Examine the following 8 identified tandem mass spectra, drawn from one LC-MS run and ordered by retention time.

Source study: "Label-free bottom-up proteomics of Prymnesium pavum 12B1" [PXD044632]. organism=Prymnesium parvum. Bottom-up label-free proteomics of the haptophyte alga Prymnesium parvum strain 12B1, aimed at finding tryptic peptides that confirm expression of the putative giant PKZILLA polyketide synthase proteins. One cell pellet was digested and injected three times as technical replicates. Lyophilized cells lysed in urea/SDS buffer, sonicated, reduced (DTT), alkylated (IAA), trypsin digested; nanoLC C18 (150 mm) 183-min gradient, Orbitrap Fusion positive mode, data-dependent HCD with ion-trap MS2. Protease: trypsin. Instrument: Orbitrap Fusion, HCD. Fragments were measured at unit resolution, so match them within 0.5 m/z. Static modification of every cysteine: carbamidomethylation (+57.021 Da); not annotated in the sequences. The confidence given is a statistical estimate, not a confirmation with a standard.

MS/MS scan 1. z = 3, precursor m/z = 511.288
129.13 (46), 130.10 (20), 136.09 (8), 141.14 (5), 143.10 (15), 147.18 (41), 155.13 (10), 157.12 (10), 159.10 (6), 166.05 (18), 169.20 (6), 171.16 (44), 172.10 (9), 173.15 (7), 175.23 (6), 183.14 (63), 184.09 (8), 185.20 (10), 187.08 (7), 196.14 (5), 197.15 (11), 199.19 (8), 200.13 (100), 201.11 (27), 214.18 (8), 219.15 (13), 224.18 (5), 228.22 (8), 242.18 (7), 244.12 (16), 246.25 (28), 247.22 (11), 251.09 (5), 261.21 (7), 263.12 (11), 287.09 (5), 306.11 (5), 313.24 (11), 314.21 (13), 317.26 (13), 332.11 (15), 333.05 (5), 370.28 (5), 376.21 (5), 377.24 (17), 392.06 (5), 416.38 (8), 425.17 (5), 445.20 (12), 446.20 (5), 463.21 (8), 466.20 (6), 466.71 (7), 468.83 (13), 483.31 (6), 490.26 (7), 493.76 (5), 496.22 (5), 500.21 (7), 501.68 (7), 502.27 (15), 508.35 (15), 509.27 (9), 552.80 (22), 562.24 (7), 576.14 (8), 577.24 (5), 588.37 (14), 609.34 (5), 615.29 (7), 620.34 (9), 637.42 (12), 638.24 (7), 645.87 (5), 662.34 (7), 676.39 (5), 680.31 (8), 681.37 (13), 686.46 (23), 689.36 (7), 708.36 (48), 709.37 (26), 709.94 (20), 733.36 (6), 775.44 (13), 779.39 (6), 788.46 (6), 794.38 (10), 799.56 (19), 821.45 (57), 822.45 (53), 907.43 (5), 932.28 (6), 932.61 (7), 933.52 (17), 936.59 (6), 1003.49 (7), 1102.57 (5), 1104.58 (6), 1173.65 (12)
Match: LGADAPAHLAGAAVAVK - 0.99
Matched intensity: 28% | Measured neutral mass: 1530.842 Da
Ion assignments:
- 147.18: y1
- 246.25: y2
- 317.26: y3
- 416.38: y4
- 686.46: y8
- 799.56: y9
- 936.59: y10
- 468.83: y10++
- 313.24: y10+++
- 552.80: y12++
- 588.37: y13++
- 645.87: y14++
- 681.37: y15++
- 709.94: y16++
- 171.16: b2
- 242.18: b3
- 733.36: b8
- 129.13: y1-H2O
- 228.22: y2-H2O
- 224.18: b3-H2O
- 143.10: a2
- 214.18: a3

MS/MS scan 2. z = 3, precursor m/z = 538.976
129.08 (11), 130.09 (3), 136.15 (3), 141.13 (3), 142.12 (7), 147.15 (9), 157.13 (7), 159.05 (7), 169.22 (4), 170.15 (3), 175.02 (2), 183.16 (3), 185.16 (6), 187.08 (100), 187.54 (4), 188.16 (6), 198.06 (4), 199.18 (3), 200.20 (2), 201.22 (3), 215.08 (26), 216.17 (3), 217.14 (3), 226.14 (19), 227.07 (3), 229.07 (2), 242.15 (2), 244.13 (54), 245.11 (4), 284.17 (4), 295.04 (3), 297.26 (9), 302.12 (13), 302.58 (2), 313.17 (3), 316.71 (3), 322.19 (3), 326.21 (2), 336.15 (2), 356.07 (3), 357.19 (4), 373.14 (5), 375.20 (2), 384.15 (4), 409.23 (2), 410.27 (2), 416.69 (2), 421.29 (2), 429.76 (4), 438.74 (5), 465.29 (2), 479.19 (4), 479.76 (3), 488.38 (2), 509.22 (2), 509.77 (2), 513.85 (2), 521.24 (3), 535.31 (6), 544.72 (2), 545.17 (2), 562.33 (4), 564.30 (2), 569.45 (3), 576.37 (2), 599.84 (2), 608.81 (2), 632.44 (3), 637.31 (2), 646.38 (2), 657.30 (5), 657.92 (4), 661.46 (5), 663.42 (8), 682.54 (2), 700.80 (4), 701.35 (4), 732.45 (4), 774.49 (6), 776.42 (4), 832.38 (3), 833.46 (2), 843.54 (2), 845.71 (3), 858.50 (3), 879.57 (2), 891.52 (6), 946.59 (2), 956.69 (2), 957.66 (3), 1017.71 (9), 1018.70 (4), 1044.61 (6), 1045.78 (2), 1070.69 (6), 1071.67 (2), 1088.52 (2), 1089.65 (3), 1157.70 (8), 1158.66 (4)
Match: DVSPQAPTHILVIPK - 0.99
Matched intensity: 46% | Measured neutral mass: 1613.906 Da
Ion assignments:
- 147.15: y1
- 244.13: y2
- 357.19: y3
- 569.45: y5
- 682.54: y6
- 1017.71: y9
- 608.81: y11++
- 215.08: b2
- 302.12: b3
- 129.08: y1-H2O
- 226.14: y2-H2O
- 187.08: a2
- 1018.70: y9 isotope

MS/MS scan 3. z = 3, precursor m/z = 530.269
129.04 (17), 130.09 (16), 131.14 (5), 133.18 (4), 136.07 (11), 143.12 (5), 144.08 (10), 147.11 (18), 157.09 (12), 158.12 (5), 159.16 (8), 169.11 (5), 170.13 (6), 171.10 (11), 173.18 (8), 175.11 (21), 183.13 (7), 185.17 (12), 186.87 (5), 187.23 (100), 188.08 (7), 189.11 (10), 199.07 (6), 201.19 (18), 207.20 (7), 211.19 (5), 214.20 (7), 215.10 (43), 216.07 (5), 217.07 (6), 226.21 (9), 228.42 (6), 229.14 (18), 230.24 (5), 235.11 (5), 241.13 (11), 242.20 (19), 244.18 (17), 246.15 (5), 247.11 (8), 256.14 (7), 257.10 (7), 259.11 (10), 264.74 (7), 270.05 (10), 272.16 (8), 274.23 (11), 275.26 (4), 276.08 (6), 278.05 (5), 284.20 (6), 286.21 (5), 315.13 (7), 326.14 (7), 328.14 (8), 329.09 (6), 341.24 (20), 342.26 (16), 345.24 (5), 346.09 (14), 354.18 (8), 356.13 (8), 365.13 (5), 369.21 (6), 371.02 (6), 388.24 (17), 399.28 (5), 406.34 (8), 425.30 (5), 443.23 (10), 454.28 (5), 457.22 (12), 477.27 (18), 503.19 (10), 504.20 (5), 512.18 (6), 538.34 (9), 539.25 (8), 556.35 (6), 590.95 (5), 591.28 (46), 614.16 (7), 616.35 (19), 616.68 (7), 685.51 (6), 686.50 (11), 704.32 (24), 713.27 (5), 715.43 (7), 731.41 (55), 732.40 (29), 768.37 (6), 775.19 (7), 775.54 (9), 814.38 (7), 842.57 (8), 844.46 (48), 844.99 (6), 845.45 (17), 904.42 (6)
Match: IQNTVEEAINACVK - 0.99
Matched intensity: 21% | Measured neutral mass: 1587.785 Da
Ion assignments:
- 147.11: y1
- 246.15: y2
- 406.34: y3
- 477.27: y4
- 591.28: y5
- 704.32: y6
- 775.54: y7
- 904.42: y8
- 242.20: b2
- 356.13: b3
- 457.22: b4
- 556.35: b5
- 814.38: b7
- 443.23: b8++
- 538.34: b5-H2O
- 214.20: a2
- 229.14: y2-NH3 or b4++
- 388.24: y7++ or y3-H2O

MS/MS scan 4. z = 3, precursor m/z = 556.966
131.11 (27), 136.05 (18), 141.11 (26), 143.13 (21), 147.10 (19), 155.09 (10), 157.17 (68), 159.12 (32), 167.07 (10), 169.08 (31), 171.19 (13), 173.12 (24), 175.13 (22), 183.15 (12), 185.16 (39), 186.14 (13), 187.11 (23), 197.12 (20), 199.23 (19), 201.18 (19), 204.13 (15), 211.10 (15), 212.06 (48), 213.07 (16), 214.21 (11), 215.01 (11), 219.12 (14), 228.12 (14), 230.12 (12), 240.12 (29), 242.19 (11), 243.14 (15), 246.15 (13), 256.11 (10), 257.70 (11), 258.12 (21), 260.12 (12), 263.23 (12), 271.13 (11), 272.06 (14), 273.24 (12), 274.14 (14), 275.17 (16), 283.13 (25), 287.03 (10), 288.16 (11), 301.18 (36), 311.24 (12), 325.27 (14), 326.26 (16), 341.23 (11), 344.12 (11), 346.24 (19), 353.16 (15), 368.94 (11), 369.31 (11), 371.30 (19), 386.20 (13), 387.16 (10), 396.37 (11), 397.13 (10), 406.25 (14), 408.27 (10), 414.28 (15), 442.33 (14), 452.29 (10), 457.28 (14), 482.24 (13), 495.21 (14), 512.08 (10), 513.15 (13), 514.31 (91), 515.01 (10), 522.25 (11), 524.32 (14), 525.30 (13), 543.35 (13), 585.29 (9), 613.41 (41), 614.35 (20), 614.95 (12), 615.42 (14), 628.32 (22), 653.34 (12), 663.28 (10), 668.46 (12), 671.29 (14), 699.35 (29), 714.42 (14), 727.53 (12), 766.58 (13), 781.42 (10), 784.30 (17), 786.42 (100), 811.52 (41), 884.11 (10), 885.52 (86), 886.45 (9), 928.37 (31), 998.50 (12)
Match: GTAAIEQIVSANPAAAGK - 0.99
Matched intensity: 38% | Measured neutral mass: 1667.876 Da
Ion assignments:
- 147.10: y1
- 204.13: y2
- 275.17: y3
- 346.24: y4
- 514.31: y6
- 628.32: y7
- 699.35: y8
- 786.42: y9
- 885.52: y10
- 998.50: y11
- 159.12: b2
- 230.12: b3
- 301.18: b4
- 414.28: b5
- 543.35: b6
- 671.29: b7
- 442.33: b9++
- 187.11: y2-NH3
- 141.11: b2-H2O
- 212.06: b3-H2O
- 283.13: b4-H2O
- 131.11: a2
- 258.12: y3-NH3 or y6++
- 653.34: b7-H2O or b14-H2O++
- 886.45: y10 isotope

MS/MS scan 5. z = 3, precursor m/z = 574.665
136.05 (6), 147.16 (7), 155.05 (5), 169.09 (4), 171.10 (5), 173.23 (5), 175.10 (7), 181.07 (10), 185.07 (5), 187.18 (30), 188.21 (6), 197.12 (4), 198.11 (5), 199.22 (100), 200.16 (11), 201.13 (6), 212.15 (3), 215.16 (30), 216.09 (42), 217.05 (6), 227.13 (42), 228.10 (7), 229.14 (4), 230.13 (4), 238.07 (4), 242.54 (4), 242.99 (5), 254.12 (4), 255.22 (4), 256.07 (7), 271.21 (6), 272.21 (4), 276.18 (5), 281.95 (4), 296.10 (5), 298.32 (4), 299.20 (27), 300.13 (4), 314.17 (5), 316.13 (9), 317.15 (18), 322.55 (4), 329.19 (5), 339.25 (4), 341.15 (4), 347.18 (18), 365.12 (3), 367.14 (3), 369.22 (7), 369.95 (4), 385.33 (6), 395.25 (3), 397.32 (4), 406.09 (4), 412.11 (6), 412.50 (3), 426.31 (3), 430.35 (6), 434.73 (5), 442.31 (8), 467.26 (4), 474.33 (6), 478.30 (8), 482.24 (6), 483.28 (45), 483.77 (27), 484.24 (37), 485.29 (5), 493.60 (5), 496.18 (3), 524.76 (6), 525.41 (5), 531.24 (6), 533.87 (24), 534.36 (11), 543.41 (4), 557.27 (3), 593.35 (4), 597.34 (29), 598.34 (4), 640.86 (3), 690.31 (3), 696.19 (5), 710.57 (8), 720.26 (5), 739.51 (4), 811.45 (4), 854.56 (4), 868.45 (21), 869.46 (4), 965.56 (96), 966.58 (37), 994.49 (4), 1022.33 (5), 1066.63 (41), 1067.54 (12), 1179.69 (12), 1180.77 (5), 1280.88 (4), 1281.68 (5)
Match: LLSQTITPGTILHATR - 0.99
Matched intensity: 56% | Measured neutral mass: 1720.973 Da
Ion assignments:
- 175.10: y1
- 276.18: y2
- 347.18: y3
- 484.24: y4
- 597.34: y5
- 299.20: y5++
- 811.45: y7
- 868.45: y8
- 434.73: y8++
- 965.56: y9
- 483.28: y9++
- 1066.63: y10
- 533.87: y10++
- 1179.69: y11
- 640.86: y12++
- 227.13: b2
- 314.17: b3
- 442.31: b4
- 543.41: b5
- 854.56: b8
- 329.19: y3-H2O
- 467.26: y4-NH3
- 994.49: b10-H2O
- 199.22: a2
- 485.29: y4 isotope
- 598.34: y5 isotope
- 869.46: y8 isotope
- 966.58: y9 isotope
- 1067.54: y10 isotope
- 1180.77: y11 isotope

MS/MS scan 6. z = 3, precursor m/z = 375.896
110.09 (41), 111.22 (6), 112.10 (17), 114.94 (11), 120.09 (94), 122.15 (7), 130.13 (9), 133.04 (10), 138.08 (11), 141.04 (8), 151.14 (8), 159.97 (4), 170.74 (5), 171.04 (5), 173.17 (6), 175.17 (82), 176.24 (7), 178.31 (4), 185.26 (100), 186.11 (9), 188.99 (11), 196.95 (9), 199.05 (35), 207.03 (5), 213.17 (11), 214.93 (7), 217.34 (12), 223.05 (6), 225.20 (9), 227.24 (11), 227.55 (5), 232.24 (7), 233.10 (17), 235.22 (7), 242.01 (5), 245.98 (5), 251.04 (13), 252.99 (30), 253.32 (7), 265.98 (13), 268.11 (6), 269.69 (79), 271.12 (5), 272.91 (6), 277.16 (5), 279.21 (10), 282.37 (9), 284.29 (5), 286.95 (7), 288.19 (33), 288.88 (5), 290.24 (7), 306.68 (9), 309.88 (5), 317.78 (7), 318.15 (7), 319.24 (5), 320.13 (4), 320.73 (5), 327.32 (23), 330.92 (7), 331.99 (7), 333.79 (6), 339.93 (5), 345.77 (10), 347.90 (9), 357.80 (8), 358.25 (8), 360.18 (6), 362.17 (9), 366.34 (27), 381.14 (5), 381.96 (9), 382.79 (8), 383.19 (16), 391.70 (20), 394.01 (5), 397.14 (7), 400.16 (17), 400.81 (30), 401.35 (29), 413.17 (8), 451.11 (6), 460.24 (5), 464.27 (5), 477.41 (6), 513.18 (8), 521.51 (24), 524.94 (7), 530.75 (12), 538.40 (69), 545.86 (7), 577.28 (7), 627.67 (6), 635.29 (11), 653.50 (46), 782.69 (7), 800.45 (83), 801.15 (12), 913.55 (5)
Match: VLIFDHLLR - 0.99
Matched intensity: 49% | Measured neutral mass: 1124.666 Da
Ion assignments:
- 175.17: y1
- 288.19: y2
- 401.35: y3
- 538.40: y4
- 269.69: y4++
- 653.50: y5
- 327.32: y5++
- 800.45: y6
- 400.81: y6++
- 913.55: y7
- 213.17: b2
- 185.26: a2
- 110.09: imm H
- 120.09: imm F

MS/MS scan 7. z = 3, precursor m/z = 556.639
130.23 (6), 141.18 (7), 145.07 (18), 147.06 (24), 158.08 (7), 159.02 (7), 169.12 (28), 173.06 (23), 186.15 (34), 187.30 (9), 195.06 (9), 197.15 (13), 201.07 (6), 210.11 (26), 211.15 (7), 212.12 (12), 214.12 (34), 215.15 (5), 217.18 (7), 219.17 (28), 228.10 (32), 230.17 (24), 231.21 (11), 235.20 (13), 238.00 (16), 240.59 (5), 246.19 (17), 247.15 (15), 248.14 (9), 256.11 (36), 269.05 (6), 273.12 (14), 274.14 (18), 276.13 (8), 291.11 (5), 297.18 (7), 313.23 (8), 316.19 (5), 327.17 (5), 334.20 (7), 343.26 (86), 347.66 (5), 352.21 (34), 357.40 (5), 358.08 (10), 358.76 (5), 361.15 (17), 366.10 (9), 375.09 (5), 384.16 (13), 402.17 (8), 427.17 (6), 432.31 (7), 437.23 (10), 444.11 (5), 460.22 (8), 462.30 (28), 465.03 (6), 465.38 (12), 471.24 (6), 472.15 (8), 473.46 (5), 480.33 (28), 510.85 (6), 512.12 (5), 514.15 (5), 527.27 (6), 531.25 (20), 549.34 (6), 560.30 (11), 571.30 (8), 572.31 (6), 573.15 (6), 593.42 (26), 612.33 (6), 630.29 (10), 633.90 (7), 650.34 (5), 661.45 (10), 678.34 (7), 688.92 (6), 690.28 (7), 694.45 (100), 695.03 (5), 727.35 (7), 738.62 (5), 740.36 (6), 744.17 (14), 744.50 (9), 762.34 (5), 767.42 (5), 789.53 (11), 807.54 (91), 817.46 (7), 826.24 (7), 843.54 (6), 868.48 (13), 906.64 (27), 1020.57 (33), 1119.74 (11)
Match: DGTQFVNVLTLHPVK - 0.99
Matched intensity: 49% | Measured neutral mass: 1666.895 Da
Ion assignments:
- 147.06: y1
- 246.19: y2
- 343.26: y3
- 480.33: y4
- 593.42: y5
- 694.45: y6
- 807.54: y7
- 906.64: y8
- 1020.57: y9
- 510.85: y9++
- 1119.74: y10
- 560.30: y10++
- 633.90: y11++
- 173.06: b2
- 274.14: b3
- 402.17: b4
- 549.34: b5
- 762.34: b7
- 228.10: y2-H2O
- 462.30: y4-H2O
- 789.53: y7-H2O
- 256.11: b3-H2O
- 384.16: b4-H2O
- 531.25: b5-H2O
- 630.29: b6-H2O
- 145.07: a2

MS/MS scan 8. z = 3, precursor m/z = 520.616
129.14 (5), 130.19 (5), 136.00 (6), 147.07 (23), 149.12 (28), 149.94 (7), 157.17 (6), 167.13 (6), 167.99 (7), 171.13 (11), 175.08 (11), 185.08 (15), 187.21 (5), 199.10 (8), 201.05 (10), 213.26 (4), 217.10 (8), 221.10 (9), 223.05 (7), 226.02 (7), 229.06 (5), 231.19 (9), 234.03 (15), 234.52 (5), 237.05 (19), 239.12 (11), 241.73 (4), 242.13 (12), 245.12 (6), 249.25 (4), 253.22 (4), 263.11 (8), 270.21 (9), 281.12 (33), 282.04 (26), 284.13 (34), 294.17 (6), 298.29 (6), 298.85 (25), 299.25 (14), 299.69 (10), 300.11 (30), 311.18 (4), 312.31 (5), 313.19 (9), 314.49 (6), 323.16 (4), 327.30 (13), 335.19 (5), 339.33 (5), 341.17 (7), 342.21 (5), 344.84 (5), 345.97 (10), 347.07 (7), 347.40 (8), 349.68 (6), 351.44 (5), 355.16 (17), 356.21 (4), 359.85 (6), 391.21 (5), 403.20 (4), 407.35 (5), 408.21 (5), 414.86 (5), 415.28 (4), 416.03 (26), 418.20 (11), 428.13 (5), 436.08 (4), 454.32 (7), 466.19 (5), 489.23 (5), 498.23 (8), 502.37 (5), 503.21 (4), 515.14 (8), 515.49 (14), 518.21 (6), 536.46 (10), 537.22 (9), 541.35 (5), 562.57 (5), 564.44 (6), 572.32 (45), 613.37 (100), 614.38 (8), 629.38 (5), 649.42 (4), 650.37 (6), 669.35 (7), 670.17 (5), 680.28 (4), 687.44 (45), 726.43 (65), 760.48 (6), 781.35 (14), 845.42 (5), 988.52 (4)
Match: LRVEDLFDGPALSK - 0.99
Matched intensity: 34% | Measured neutral mass: 1558.826 Da
Ion assignments:
- 147.07: y1
- 234.03: y2
- 418.20: y4
- 515.49: y5
- 572.32: y6
- 687.44: y7
- 270.21: b2
- 185.08: b3++
- 498.23: b4
- 613.37: b5
- 726.43: b6
- 988.52: b8
- 242.13: a2
- 614.38: b5 isotope